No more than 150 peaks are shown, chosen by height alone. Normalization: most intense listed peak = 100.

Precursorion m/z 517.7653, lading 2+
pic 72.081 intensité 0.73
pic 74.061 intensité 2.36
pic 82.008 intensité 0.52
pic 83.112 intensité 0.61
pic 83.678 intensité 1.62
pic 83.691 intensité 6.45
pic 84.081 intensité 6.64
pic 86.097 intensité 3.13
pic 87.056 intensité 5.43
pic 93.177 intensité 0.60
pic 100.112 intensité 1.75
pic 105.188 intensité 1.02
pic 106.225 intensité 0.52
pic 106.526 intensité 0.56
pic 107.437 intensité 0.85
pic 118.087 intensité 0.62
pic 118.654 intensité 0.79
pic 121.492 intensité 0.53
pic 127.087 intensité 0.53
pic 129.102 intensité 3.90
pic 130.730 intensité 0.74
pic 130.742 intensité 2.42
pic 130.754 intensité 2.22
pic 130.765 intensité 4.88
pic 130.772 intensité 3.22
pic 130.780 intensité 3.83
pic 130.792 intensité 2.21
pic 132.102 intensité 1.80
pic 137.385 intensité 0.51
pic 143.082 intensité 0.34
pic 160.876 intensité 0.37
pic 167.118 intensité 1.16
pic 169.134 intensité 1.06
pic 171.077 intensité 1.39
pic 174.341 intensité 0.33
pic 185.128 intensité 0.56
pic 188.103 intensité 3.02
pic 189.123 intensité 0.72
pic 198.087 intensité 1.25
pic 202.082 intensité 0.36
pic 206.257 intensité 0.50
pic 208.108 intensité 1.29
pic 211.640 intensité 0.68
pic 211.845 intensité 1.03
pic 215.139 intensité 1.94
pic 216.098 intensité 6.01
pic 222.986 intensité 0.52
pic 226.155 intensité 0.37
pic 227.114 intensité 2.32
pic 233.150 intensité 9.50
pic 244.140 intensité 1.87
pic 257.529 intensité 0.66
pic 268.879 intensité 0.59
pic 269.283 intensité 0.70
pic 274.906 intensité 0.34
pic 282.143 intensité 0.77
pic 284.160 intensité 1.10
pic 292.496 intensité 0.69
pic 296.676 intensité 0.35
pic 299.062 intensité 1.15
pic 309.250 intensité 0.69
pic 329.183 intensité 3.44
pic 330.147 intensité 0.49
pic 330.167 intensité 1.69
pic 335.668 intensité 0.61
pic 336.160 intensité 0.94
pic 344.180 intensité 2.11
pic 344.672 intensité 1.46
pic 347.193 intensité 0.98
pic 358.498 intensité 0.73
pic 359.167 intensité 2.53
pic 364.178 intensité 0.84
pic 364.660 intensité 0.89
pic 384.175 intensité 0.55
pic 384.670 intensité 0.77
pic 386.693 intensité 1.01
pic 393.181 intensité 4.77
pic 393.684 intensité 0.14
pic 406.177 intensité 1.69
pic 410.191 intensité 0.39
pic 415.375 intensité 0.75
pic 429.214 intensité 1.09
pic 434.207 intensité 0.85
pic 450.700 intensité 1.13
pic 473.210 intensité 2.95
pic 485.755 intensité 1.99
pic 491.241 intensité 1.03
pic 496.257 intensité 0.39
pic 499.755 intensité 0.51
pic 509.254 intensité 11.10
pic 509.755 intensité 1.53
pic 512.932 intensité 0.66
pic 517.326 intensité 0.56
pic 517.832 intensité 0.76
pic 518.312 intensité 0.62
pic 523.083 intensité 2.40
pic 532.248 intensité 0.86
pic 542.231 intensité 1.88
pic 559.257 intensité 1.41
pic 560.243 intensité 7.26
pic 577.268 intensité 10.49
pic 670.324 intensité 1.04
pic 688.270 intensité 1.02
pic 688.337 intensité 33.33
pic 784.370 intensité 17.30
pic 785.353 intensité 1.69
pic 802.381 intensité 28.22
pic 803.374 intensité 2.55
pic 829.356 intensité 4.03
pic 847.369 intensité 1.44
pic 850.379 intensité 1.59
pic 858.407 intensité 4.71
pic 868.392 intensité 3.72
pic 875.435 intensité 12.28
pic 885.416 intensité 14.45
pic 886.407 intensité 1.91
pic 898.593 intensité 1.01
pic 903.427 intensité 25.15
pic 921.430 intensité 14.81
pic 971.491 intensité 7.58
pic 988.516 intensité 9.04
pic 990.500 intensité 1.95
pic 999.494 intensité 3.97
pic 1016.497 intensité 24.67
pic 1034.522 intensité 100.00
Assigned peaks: [(132.102, "y1"), (233.150, "y2"), (347.193, "y3"), (244.140, "b2"), (359.167, "b3"), (473.210, "b4"), (560.243, "b5"), (688.337, "b6"), (344.672, "b6^2+"), (802.381, "b7"), (903.427, "b8"), (215.139, "y2-H2O"), (329.183, "y3-H2O"), (330.167, "y3-NH3"), (227.114, "b2-NH3"), (542.231, "b5-H2O"), (670.324, "b6-H2O"), (335.668, "b6-H2O^2+"), (336.160, "b6-NH3^2+"), (784.370, "b7-H2O"), (785.353, "b7-NH3"), (393.181, "b7-NH3^2+"), (885.416, "b8-H2O"), (886.407, "b8-NH3"), (532.248, "a5"), (875.435, "a8"), (509.254, "precursor-NH3^2+"), (1034.522, "precursor"), (74.061, "imm T"), (84.081, "imm K-NH3"), (86.097, "imm L/I"), (87.056, "imm N"), (393.684, "b7-NH3^2+ 13C"), (509.755, "precursor-NH3^2+ 13C")]
Interpretation: SRDNSKNTL, probability 85% / SRNDSKNTL, probability 15%
PTMs: none | Error: +0.8 ppm | Explained intensity: 63% | Backbone bonds with an ion: 7 of 8

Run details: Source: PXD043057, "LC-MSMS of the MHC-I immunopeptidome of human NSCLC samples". Sampled organism(s): Homo sapiens. Sample details: material: lung tumor tissue; clinical group: non-small cell lung carcinoma; extract: MHC class I immunoprecipitation (W6/32), eluted peptides. The samples were not digested with a protease. For these measurements the instrument was orbitrap.